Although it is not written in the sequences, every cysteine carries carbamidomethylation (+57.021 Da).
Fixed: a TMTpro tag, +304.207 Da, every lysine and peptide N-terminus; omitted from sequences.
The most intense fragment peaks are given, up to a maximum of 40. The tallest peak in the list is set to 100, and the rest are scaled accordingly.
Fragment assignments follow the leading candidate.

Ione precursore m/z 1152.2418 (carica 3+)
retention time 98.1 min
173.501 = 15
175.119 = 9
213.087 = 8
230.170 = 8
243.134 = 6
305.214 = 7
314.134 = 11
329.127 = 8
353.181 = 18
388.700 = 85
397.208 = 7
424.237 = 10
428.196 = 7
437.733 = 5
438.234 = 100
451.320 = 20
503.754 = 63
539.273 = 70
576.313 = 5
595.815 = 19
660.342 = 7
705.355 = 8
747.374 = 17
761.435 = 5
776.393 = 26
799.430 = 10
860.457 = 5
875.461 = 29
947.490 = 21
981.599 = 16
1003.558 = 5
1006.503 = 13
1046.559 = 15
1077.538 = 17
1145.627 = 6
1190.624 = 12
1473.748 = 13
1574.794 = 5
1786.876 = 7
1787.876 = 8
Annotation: 175.12 is y1; 305.21 is cleaved tag; 660.34 is y6; 747.37 is y7; 860.46 is y8; 947.49 is y9; 1006.50 is b7-CH4SO; 1046.56 is y10; 1077.54 is b8-CH4SO; 1145.63 is y11; 1190.62 is b9-CH4SO; 1473.75 is y14; 1574.79 is y15; 1786.88 is y17; 1787.88 is y17 isotope
Leading candidate: MGMEAVM(+15.99)ALLEATPDTPACVVSLSGNQSVR
Match confidence: 50%
Could also be: M(+15.99)GMEAVMALLEATPDTPACVVSLSGNQSVR (confidence 25%); MGM(+15.99)EAVMALLEATPDTPACVVSLSGNQSVR (confidence 15%)
The peaks do not settle the modification site.
Protein: ATP-dependent 6-phosphofructokinase, liver type (Pfkl, P30835)
Organism: Rattus norvegicus
Neutral mass: 3453.704 Da

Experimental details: Sample: Rattus norvegicus. Conditions of this sample: material: whole brain. Cleaved with trypsin. Fragment spectra were generated by HCD and measured on Orbitrap Fusion.